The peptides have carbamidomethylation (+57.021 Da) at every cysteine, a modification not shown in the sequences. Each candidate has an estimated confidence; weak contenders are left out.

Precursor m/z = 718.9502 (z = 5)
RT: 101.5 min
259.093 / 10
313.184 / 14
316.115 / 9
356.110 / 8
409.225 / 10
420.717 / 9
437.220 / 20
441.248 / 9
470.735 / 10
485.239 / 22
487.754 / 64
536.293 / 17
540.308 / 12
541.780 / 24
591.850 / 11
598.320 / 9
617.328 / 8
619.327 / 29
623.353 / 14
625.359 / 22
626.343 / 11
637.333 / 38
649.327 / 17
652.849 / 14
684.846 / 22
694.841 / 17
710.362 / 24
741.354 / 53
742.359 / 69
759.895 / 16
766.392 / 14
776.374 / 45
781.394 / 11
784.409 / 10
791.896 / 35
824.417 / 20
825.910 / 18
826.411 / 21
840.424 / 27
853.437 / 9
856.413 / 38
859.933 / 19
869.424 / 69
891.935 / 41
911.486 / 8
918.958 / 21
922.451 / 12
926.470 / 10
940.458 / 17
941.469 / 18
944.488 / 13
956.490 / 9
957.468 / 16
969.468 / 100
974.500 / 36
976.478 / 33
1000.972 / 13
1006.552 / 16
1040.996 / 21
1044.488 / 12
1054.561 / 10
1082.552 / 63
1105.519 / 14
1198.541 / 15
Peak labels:
ion	m/z
EE internal	259.093
y4++	313.184
GEE internal	316.115
b8++	420.717
b9++	485.239
y7++	487.754
b10++	541.780
b11++	598.320
y4	625.359
y10++	637.333
y11++	694.841
b7	741.354
y12++	776.374
y13++	825.910
y13++ isotope	826.411
b8	840.424
y14++	869.424
y15++	918.958
a9	941.469
y7-H2O	956.490
y7-NH3	957.468
b9	969.468
y7	974.500
y16++	976.478
y17++	1040.996
a10	1054.561
b10	1082.552
y18++	1105.519
y20++	1198.541
Candidate: LRPSGDDVELIGEEEDVSVYDIADHPDFRFR
Confidence: very strong
Mods: none | Monoisotopic mass: 3589.6961 Da | From protein: (E3-independent) E2 ubiquitin-conjugating enzyme (UBE2O, Q9C0C9) | Position in protein: 624-654 | Precursor neutral mass: 3589.715 Da

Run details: In terms of species, the sample is from Homo sapiens. Protein digestion was performed with trypsin. The fragments were produced by HCD.